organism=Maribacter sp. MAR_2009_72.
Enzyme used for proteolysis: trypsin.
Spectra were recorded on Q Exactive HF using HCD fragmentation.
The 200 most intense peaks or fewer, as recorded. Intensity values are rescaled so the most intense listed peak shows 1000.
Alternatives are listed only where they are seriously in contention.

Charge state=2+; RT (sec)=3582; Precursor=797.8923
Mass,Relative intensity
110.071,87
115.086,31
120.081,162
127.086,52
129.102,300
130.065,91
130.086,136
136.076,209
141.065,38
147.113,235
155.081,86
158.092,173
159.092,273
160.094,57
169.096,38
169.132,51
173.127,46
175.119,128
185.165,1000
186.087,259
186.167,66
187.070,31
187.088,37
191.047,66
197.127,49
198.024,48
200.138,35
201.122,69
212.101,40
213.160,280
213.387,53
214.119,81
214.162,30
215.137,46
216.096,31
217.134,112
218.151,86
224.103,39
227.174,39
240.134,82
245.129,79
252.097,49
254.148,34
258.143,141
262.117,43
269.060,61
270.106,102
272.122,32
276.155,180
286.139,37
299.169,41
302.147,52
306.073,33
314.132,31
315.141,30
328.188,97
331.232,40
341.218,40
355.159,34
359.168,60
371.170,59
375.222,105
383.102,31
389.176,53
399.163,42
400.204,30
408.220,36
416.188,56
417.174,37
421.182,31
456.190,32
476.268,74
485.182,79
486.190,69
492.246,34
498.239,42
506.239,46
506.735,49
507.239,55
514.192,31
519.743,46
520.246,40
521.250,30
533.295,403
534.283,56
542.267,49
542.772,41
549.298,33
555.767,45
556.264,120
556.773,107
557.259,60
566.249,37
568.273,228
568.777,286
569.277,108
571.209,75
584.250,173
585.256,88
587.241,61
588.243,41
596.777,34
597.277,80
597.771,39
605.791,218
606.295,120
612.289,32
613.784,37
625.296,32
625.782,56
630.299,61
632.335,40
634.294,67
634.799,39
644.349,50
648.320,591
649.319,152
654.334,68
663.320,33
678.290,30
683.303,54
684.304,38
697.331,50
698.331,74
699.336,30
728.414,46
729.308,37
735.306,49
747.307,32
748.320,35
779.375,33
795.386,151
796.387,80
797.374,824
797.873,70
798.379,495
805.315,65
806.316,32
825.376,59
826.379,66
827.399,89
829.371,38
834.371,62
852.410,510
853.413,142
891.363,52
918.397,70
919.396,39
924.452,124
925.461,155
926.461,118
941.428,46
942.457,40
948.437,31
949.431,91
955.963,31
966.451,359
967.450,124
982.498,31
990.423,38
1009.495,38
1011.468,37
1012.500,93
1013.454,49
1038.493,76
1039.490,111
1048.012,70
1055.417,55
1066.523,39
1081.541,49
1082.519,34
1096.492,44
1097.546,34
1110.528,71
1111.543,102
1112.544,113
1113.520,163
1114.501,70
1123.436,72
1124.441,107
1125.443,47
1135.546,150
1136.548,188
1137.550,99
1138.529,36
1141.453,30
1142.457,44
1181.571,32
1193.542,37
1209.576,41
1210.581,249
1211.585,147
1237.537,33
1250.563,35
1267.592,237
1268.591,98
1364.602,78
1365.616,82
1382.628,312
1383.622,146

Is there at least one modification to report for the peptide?
Yes. To be listed: deamidation on N10.

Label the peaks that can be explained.
immonium F 120.081
int. GP-CO 127.086
y1-H2O 129.102
y1-NH3 130.086
y1 147.113
int. GP 155.081
int. TV-CO 173.127
a2 185.165
a2 M+1 186.167
int. TV 201.122
b2 213.160
b2 M+1 214.162
int. PF-CO 217.134
int. PF 245.129
y2-H2O 258.143
int. FN 262.117
int. DGP 270.106
y2 276.155
int. IDG 286.139
b3 328.188
y3 375.222
int. DGPF 417.174
y4 476.268
y5 533.295
y10++ 557.259
y11-H2O++ 596.777
y11-NH3++ 597.277
y11++ 605.791
y11++ M+1 606.295
y12-H2O++ 625.296
y12-NH3++ 625.782
y12++ 634.294
y12++ M+1 634.799
y6 648.320
y6 M+1 649.319
int. PFNGFN(+0.98) 678.290
y13-NH3++ 683.303
y7 795.386
y7 M+1 796.387
y8 852.410
y8 M+1 853.413
y9-H2O 948.437
y9-NH3 949.431
y9 966.451
y9 M+1 967.450
y10-NH3 1096.492
y10 1113.520
y11-NH3 1193.542
y11 1210.581
y11 M+1 1211.585
y12-NH3 1250.563
y12 1267.592
y12 M+1 1268.591
y13-H2O 1364.602
y13-H2O M+1 1365.616
y13 1382.628
y13 M+1 1383.622

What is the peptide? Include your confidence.
VIDGPFNGFN(+0.98)GTVEK 0.98

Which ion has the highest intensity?
The peak at m/z 185.165 is a2: the first 2 residues (VI), charge 1+, minus CO.

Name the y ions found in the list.
y1, y2, y3, y4, y5, y6, y7, y8, y9, y10, y11, y12 and y13.

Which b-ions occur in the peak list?
b2 and b3.